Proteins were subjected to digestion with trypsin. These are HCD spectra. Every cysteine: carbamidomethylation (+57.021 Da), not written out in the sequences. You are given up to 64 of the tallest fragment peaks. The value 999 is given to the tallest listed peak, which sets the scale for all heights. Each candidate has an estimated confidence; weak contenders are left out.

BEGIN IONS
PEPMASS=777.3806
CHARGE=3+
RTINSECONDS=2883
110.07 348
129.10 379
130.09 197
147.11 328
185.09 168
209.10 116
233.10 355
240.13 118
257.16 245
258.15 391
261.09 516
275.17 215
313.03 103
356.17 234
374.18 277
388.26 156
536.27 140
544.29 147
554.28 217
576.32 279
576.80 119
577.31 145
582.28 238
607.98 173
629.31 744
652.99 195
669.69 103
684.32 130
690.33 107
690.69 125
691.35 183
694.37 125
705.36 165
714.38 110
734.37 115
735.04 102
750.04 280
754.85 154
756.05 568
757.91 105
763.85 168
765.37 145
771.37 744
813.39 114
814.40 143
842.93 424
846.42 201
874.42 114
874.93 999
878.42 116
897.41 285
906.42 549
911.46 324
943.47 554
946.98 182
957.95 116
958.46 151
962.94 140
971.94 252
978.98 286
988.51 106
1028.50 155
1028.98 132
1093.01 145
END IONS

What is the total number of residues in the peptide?
21 residues.

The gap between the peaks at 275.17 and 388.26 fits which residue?
The gap amounts to 113.09; the matching residue is leucine or isoleucine (L/I) at residue mass 113.08.

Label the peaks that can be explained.
147.11: y1 +K
275.17: y2 +Q
388.26: y3 +L
576.32: y5 +GM
705.36: y6 +E
846.42: y15 2+
874.93: y16 2+ +G
943.47: y17 2+ +H
978.98: y18 2+ +A
652.99: y18 3+
690.69: y19 3+ +L
734.37: y20 3+ +M
261.09: b2 +EM
374.18: b3 +L
582.28: b5 +AH
690.33: b13 2+
763.85: b14 2+ +M(ox)
813.39: b15 2+ +V
906.42: b17 2+ +EG
971.94: b18 2+ +M
129.10: y1-H2O
130.09: y1-NH3
257.16: y2-H2O
258.15: y2-NH3
842.93: y16-CH4SO 2+
911.46: y17-CH4SO 2+
946.98: y18-CH4SO 2+
356.17: b3-H2O
754.85: b14-H2O 2+
897.41: b17-H2O 2+
962.94: b18-H2O 2+
233.10: a2
554.28: a5
756.05: parent-CH4SO 3+
771.37: parent-H2O 3+
209.10: int AH
110.07: immonium H

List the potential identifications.
EMLAHGGGREPMLM(ox)VEGMLQK (highly likely, 95%)